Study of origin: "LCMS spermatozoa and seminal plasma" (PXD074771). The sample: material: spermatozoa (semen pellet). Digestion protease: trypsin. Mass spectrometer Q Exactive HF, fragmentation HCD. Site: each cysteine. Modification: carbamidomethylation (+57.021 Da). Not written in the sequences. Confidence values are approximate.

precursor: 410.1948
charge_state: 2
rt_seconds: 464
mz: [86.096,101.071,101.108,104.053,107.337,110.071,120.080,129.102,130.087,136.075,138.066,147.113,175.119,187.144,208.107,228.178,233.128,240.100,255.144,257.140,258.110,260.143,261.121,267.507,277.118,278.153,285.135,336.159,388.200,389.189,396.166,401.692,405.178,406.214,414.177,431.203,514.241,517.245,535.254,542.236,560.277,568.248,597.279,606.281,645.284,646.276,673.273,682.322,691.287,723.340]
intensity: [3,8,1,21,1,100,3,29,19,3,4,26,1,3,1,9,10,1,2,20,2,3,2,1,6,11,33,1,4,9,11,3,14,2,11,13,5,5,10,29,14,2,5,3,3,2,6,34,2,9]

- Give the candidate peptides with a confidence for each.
  HFQ(deam)AGMK
Match probability: 0.99

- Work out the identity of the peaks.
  {"y1": 147.113, "y2": 278.153, "y4": 406.214, "y5": 535.254, "y6": 682.322, "b2": 285.135, "b3": 414.177, "b5": 542.236, "b6": 673.273, "y1-H2O": 129.102, "y1-NH3": 130.087, "y2-H2O": 260.143, "y4-H2O": 388.200, "y4-NH3": 389.189, "b3-H2O": 396.166, "a2": 257.140, "a5": 514.241, "a6": 645.284, "internal Q(deam)AG": 258.110, "internal FQ(deam)": 277.118, "internal FQ(deam)AG": 405.178, "Imm-K": 101.108, "Imm-M": 104.053, "Imm-H": 110.071, "Imm-F": 120.080}

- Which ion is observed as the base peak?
  The peak at m/z 110.071 comes from Imm-H, that is, the immonium ion of histidine.

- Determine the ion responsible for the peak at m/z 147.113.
  The peak at m/z 147.113 is the ion y1, which here means the last residue (K), charge 1+.

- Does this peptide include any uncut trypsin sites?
  Count: 0.